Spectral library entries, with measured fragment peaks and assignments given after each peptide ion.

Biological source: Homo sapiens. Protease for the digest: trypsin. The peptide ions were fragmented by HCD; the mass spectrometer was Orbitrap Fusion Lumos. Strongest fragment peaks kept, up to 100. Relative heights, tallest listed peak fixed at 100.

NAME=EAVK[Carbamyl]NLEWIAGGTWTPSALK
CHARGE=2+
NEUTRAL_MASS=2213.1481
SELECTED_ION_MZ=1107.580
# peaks
126.055 (15); 127.087 (12); 129.102 (10) [y1-H2O]; 136.076 (5); 138.055 (23); 147.113 (6) [y1]
159.092 (5) [imm(W)]; 168.065 (8); 178.249 (5); 183.149 (5); 185.092 (5) [int. PS]; 186.076 (9)
201.087 (11) [b2]; 204.087 (29); 211.143 (4); 212.102 (6); 228.134 (7) [int. NL]; 228.171 (5)
246.181 (5); 254.149 (6); 256.128 (8) [int. PSA]; 260.197 (6) [y2]; 269.124 (9); 271.176 (5) [int. VK[Carbamyl]]
282.145 (6) [b3-H2O]; 286.152 (6) [int. K[Carbamyl]N]; 300.155 (6) [b3]; 317.181 (8); 331.234 (7) [y3]; 339.202 (11)
341.219 (6); 357.177 (7) [int. NLE]; 368.193 (5); 369.213 (9) [int. PSAL]; 382.208 (6); 383.190 (6)
385.220 (5) [int. VK[Carbamyl]N]; 422.238 (5); 436.217 (5); 453.245 (7) [b4-H2O]; 471.257 (7) [b4]; 497.309 (4) [y5-H2O]
515.319 (100) [y5]; 528.280 (5) [int. K[Carbamyl]NLE]; 542.292 (4); 543.257 (6) [int. NLEW]; 550.261 (6); 551.245 (5)
556.251 (4); 567.285 (6) [b5-H2O]; 568.271 (9) [b5-NH3]; 585.297 (5) [b5]; 616.366 (28) [y6]; 655.378 (4)
657.337 (7); 663.346 (12); 664.336 (6); 679.320 (4); 680.374 (11) [b6-H2O]; 681.361 (12) [b6-NH3]
695.322 (5); 697.329 (4); 698.386 (8) [b6]; 741.340 (4); 756.287 (5); 784.429 (7) [y7-H2O]
792.392 (4); 793.381 (7); 802.447 (15) [y7]; 809.416 (6) [b7-H2O]; 810.405 (11) [b7-NH3]; 813.423 (5)
827.430 (7) [b7]; 880.446 (6); 881.433 (6); 903.495 (8) [y8]; 960.516 (17) [y9]; 968.397 (13)
970.497 (4); 979.451 (5); 996.477 (7) [b8-NH3]; 998.569 (6); 1013.502 (6) [b8]; 1017.536 (60) [y10]
1070.570 (6) [y11-H2O]; 1083.583 (4); 1088.574 (88) [y11]; 1093.502 (8); 1126.608 (5); 1178.544 (8)
1201.658 (43) [y12]; 1387.738 (41) [y13]; 1389.765 (7); 1429.670 (6); 1488.783 (6); 1498.768 (5) [y14-H2O]
1499.782 (5) [y14-H2O iso1]; 1516.778 (25) [y14]; 1629.863 (8) [y15]; 1743.905 (9) [y16]
END
Confidence: probable

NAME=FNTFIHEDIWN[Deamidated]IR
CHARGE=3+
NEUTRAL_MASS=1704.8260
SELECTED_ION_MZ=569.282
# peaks
110.071 (8) [imm(H)]; 115.087 (3); 120.081 (100) [imm(F)]; 128.071 (5); 129.102 (2); 130.065 (3)
136.076 (5); 143.081 (3); 155.081 (2); 159.092 (8) [imm(W)]; 165.102 (2); 171.149 (2)
173.128 (2); 175.087 (3); 175.119 (10) [y1]; 178.244 (4); 187.108 (2); 201.123 (6) [int. DI-CO]
216.098 (4) [int. NT]; 217.097 (19); 221.128 (7) [int. TF-CO]; 228.134 (2); 229.118 (2) [int. DI]; 233.165 (2)
234.124 (5) [a2]; 242.149 (2); 245.092 (12) [b2-NH3]; 249.123 (7) [int. TF]; 251.150 (4) [int. IH]; 262.118 (18) [b2]
267.108 (3) [int. HE]; 271.176 (2) [y2-NH3]; 285.087 (3); 286.645 (4) [y4-NH3²⁺]; 288.203 (98) [y2]; 296.088 (2)
302.114 (3) [int. WN[Deamidated]]; 317.161 (3); 318.145 (2); 345.156 (5) [b3-H2O]; 346.139 (4) [b3-NH3]; 363.166 (7) [b3]
382.135 (4) [int. HED]; 398.220 (2) [int. FIH]; 399.667 (3); 403.230 (10) [y3]; 424.198 (3); 465.212 (3)
475.751 (21); 494.216 (2) [b8-NH3²⁺]; 495.218 (5) [int. IHED]; 499.266 (4) [int. TFIH]; 542.264 (29) [y8²⁺]; 551.322 (2)
560.777 (3); 563.610 (2) [prec-NH3³⁺]; 589.309 (19) [y4]; 598.807 (12) [y9²⁺]; 613.308 (2); 628.307 (2)
672.341 (8) [y10²⁺]; 683.373 (4); 702.394 (13) [y5]; 713.238 (4); 713.858 (4) [y11-H2O²⁺]; 722.865 (25) [y11²⁺]
725.323 (2); 742.356 (2); 743.338 (4); 762.381 (2); 762.867 (3); 770.881 (8) [y12-H2O²⁺]
771.376 (21) [y12-NH3²⁺]; 779.886 (17) [y12²⁺]; 796.326 (9); 805.421 (3); 811.429 (2); 817.420 (17) [y6]
826.322 (6); 840.350 (2); 841.417 (2); 853.444 (5); 856.420 (4); 892.455 (3)
909.411 (4); 928.450 (2) [y7-H2O]; 946.463 (28) [y7]; 950.497 (6); 987.421 (4) [b8-NH3]; 991.526 (3)
1004.445 (2) [b8]; 1056.476 (2); 1083.521 (28) [y8]; 1100.505 (3) [b9-NH3]; 1117.534 (2) [b9]; 1157.525 (7)
1196.605 (7) [y9]; 1254.549 (4); 1271.571 (4); 1272.568 (4)
END
Confidence: confident

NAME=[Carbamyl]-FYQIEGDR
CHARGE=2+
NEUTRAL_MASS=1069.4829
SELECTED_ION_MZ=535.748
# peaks
110.071 (1); 120.081 (24) [imm(F)]; 129.102 (13); 130.086 (8); 136.076 (32) [imm(Y)]; 144.044 (1)
147.113 (21); 149.045 (2); 158.092 (1) [y1-NH3]; 159.092 (1); 163.087 (30) [a1]; 167.055 (1)
169.095 (1); 173.056 (1) [int. GD]; 175.119 (12) [y1]; 178.248 (2); 181.097 (5); 183.149 (1)
191.081 (14) [b1]; 197.128 (3); 201.123 (2); 214.155 (1) [int. QI-CO]; 225.123 (1); 228.170 (6)
229.118 (3); 229.155 (1); 229.604 (1) [y4-H2O²⁺]; 231.113 (4); 242.150 (1) [int. QI]; 246.181 (58)
259.107 (1); 273.120 (1) [y2-NH3]; 275.103 (1); 281.051 (5); 283.144 (23); 290.146 (2) [y2]
292.129 (18) [int. YQ]; 299.062 (15); 309.123 (5); 311.139 (8); 328.166 (1); 330.141 (1) [y3-NH3]
330.181 (3); 337.118 (1); 347.167 (22) [y3]; 350.174 (8) [y6-H2O²⁺]; 354.145 (8) [b2]; 358.176 (7)
359.028 (2); 361.209 (2); 371.171 (3); 380.159 (1); 383.191 (1); 405.214 (2) [int. YQI]
406.211 (1); 415.037 (6); 422.203 (1); 432.198 (3) [y7-NH3²⁺]; 438.199 (2); 439.198 (8)
440.712 (2) [y7²⁺]; 458.200 (4) [y4-H2O]; 459.180 (1) [y4-NH3]; 462.257 (1); 465.177 (2) [b3-NH3]; 476.210 (40) [y4]
482.203 (4) [b3]; 484.238 (5); 487.219 (5); 503.108 (2); 507.257 (2); 509.202 (4)
526.255 (2); 541.257 (2); 561.326 (2); 565.296 (1); 583.307 (5); 584.255 (1)
586.288 (3); 589.294 (57) [y5]; 634.277 (2); 682.317 (1); 687.336 (1); 690.370 (1)
694.338 (3); 699.343 (7) [y6-H2O]; 700.327 (17) [y6-NH3]; 712.349 (8); 717.353 (47) [y6]; 752.360 (8)
806.332 (1); 811.421 (2); 824.344 (100); 845.379 (3); 863.395 (1) [y7-NH3]; 880.417 (40) [y7]
895.412 (1); 923.412 (6); 941.426 (3); 1047.536 (15)
END
Confidence: probable

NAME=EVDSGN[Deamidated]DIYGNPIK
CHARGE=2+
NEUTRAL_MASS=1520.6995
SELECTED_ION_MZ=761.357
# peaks
120.081 (8); 126.055 (33); 129.102 (11) [y1-H2O]; 130.086 (6) [y1-NH3]; 136.076 (15) [imm(Y)]; 138.055 (20)
147.113 (14) [y1]; 155.081 (5); 167.081 (7); 168.066 (8); 171.076 (12); 173.055 (6)
173.128 (5); 175.071 (10); 175.119 (15); 178.248 (10); 183.113 (41); 183.149 (8)
185.056 (6); 186.076 (8); 199.071 (6); 201.123 (81) [a2]; 203.066 (10); 204.087 (39)
211.108 (27) [b2-H2O]; 211.144 (6); 217.082 (6); 224.103 (6); 226.118 (5); 229.118 (17) [b2]
242.077 (6); 244.093 (7); 268.129 (5); 274.187 (12); 281.080 (11); 288.082 (7) [int. GN[Deamidated]D]
312.155 (7); 326.134 (20) [b3-H2O]; 344.146 (5) [b3]; 357.249 (41) [y3]; 362.134 (7); 374.203 (12)
375.114 (6) [int. DSGN[Deamidated]]; 381.176 (5); 395.155 (7); 401.167 (5) [int. GN[Deamidated]DI]; 413.167 (10) [b4-H2O]; 416.141 (13)
431.155 (16); 438.199 (6); 449.167 (21); 452.178 (7); 456.119 (13); 457.100 (5)
467.177 (7); 470.189 (5) [b5-H2O]; 471.292 (9) [y4]; 472.131 (5); 474.129 (11); 483.220 (6)
490.141 (7); 496.762 (12); 501.230 (11); 528.314 (32) [y5]; 529.224 (5); 535.250 (6)
544.240 (5); 560.270 (5); 562.251 (6); 612.312 (10); 618.320 (6); 644.302 (14)
659.198 (5); 682.232 (6); 691.378 (52) [y6]; 700.240 (5) [b7-H2O]; 705.318 (6); 717.427 (8)
743.406 (16); 746.863 (6); 751.857 (17); 789.318 (5); 790.317 (6); 804.462 (34) [y7]
860.834 (11); 903.402 (4); 919.488 (19) [y8]; 946.479 (7); 992.516 (100); 1034.516 (31) [y9]
1061.508 (6); 1083.488 (5); 1091.537 (45) [y10]; 1178.569 (28) [y11]; 1201.535 (6); 1240.606 (5)
1247.536 (10); 1276.584 (5); 1287.597 (47); 1293.597 (49) [y12]
END
Confidence: confident